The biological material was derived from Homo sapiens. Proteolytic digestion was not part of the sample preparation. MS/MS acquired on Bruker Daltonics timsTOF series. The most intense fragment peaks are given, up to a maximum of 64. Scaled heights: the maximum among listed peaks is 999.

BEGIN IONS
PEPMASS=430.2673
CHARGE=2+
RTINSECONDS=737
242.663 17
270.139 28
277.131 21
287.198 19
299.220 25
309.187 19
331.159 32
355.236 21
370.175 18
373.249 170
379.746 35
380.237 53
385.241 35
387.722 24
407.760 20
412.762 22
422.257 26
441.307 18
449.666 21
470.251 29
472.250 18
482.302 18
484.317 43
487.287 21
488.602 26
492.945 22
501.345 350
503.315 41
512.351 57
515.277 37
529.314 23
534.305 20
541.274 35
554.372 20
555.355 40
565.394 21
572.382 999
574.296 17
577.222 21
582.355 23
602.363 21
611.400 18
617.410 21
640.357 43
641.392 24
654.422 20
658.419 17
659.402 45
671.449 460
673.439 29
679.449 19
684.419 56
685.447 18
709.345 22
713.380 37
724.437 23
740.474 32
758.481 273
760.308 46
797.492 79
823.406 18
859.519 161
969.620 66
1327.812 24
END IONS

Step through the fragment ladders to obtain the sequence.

Neutral precursor mass: 858.520 Da, from m/z 430.2673 at charge 2+.

The y-ion series, read from the C-terminus, with a start of 19.018 (water plus a proton):
y? 373.249: +354.231 = a stretch that the mass alone does not identify
y? 501.345: +128.096 = K
y? 572.382: +71.037 = A
y? 671.449: +99.067 = V
y? 758.481: +87.032 = S
Intact peptide (MH+) less the final y ion: 101.05 = T

These singly charged ions give only part of the sequence: TSVAK<354.231>.

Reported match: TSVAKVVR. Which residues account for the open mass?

VVR weighs 354.238, for the gap of 354.231.
The whole peptide comes to 858.529 Da, against 858.520 measured.

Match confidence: 99%
Assigned peaks: 572.382 y5, 671.449 y6, 501.345 y4, 758.481 y7, 373.249 y3, 859.519 precursor, 484.317 y4-17, 555.355 y5-17, 379.746 y7^2, 740.474 y7-18, 470.251 b5-17, 270.139 b3-18, 355.236 y3-18, 487.287 b5, 654.422 y6-17, 242.663 y4-17^2